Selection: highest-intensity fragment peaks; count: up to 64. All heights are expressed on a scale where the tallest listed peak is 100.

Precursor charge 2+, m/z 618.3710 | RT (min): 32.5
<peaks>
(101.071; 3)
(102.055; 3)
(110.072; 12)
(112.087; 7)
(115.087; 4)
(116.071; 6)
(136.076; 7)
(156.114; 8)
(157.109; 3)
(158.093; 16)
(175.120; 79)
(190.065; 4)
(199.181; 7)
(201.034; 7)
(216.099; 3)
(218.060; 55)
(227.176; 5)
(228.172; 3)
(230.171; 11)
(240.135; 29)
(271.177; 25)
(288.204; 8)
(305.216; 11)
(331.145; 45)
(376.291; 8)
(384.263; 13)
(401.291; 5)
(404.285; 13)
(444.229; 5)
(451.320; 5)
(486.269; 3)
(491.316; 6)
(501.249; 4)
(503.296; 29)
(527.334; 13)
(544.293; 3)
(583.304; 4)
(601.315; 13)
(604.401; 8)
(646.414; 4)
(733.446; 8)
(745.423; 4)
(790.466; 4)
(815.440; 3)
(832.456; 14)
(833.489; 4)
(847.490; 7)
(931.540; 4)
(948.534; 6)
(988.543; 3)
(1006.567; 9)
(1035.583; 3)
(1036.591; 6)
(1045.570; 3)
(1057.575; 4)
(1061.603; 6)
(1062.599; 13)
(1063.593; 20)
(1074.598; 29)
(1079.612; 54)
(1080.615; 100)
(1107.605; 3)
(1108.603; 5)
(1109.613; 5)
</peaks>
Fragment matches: y1 +R (175.120), y2 +L (288.204), y5 +GGT (503.296), y7 +LE (745.423), y8 +S (832.456), b1 +(tmtpro)-V (404.285), b2 +S (491.316), b3 +L (604.401), b4 +E (733.446), b5 +G (790.466), b6 +G (847.490), b7 +T (948.534), y1-H2O (157.109), y1-NH3 (158.093), y2-NH3 (271.177), y5-NH3 (486.269), a1 (376.291), int GGT (216.099), immonium E (102.055), immonium R-NH3 (112.087), intact tag (305.216)
First choice: (tmtpro)-VSLEGGTLR, probability 0.99
Formula: C47[13C]7H95N13[15N]2O17
Calculated mass: 1234.7206 Da
Precursor error: +5.5 ppm
Matched intensity: 33%
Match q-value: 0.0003
Measured neutral mass: 1234.727 Da
Order not shown by the fragments: none

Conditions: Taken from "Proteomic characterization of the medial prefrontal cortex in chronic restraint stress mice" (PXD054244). Organism of origin: Mus musculus. The protein sample was treated with trypsin for digestion. Instrument of acquisition: Orbitrap Fusion Lumos.